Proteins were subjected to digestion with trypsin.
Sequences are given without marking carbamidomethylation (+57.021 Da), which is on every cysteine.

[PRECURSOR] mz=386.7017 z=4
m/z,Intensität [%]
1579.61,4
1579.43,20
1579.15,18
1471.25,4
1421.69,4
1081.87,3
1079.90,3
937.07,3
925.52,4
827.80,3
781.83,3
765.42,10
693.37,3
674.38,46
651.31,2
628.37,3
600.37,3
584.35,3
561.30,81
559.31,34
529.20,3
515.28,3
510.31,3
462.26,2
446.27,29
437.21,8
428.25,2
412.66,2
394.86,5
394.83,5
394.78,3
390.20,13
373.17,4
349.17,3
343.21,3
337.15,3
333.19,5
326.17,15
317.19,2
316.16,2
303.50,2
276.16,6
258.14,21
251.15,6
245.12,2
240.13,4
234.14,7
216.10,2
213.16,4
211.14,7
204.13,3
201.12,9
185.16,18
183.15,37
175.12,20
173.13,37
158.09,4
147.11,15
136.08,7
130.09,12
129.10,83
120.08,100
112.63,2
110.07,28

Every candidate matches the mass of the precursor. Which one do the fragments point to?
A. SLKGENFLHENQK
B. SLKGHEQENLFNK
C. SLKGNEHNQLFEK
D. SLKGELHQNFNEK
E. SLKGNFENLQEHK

D fits best. Count of matched b and y ions: 4 for A, 2 for B, 4 for C, 9 for D and 2 for E.

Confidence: 99%
Ions assigned: 147.11 = y(1)+, 276.16 = y(2)+, 390.20 = y(3)+, 651.31 = y(5)+, 201.12 = b(2)+, 515.28 = b(5)+, 258.14 = b(5)++, 628.37 = b(6)+, 765.42 = b(7)+, 129.10 = y(1)-H2O+, 130.09 = y(1)-NH3+, 373.17 = y(3)-NH3+, 173.13 = a(2)+, 600.37 = a(6)+, 428.25 = LKGE internal, 437.21 = GELH internal, 110.07 = immonium H, 120.08 = immonium F